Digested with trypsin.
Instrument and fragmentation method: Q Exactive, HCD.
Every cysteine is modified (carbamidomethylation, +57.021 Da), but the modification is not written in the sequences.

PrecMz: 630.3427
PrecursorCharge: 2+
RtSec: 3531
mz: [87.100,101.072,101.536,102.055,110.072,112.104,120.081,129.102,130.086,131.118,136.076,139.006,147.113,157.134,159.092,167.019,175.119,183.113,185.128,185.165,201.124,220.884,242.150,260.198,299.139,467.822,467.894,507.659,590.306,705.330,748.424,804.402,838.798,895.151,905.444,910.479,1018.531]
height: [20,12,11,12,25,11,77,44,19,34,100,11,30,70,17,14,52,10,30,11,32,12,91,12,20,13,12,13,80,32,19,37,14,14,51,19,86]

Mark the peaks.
{"y(1) +R": 175.12, "y(5)": 590.31, "y(6) +D": 705.33, "y(7) +V": 804.40, "y(8) +T": 905.44, "y(9) +L": 1018.53, "b(2) +IQ": 242.15, "imm Q": 101.07}

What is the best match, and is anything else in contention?
IQLTVDGVQMR
P(correct): 0.99

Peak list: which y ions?
y1, y5, y6, y7, y8 and y9.

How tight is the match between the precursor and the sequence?
Since the calculated m/z is 630.3425, the error works out to +0.4 ppm.

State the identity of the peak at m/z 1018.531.
The ion observed at m/z 1018.531 is y(9). It represents the last 9 residues (LTVDGVQMR), charge 1+.